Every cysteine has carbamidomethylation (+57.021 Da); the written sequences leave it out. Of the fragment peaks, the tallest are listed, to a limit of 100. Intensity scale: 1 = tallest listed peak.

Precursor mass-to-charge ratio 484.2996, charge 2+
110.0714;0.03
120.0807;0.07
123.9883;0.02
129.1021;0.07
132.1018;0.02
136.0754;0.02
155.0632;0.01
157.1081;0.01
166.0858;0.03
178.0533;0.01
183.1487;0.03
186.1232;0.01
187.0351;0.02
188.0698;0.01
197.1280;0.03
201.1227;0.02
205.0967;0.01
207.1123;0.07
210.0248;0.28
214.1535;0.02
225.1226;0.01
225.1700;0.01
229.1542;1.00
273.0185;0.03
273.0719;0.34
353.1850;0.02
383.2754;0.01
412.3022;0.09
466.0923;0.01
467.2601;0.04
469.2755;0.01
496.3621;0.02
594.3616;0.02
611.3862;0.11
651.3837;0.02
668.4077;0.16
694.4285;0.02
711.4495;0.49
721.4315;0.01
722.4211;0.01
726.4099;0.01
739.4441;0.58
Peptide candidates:
1. RLLLDGAPL: 0.99
Modifications: none; Elemental formula: C44H78N12O12; Mass error: -1.6 ppm; Matched intensity: 64%; Organism: Homo sapiens; Stretches of unproven order: R1-L3
Fragment assignments: 132.1018 y1, 229.1542 y2, 383.2754 b3, 496.3621 b4, 611.3862 b5, 668.4077 b6, 739.4441 b7, 594.3616 b5-NH3, 651.3837 b6-NH3, 721.4315 b7-H2O, 722.4211 b7-NH3, 711.4495 a7

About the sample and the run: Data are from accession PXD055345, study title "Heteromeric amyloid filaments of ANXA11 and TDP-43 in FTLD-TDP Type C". The sample was obtained from Homo sapiens. Recorded for this sample: material: prefrontal cortex, sarkosyl-insoluble filament extract; clinical group: FTLD-TDP type C; extract: sarkosyl-insoluble, chymotrypsin digest; fraction: 4. The proteins had been digested by chymotrypsin. Instrument used: Q Exactive Plus. Fragmentation used: HCD.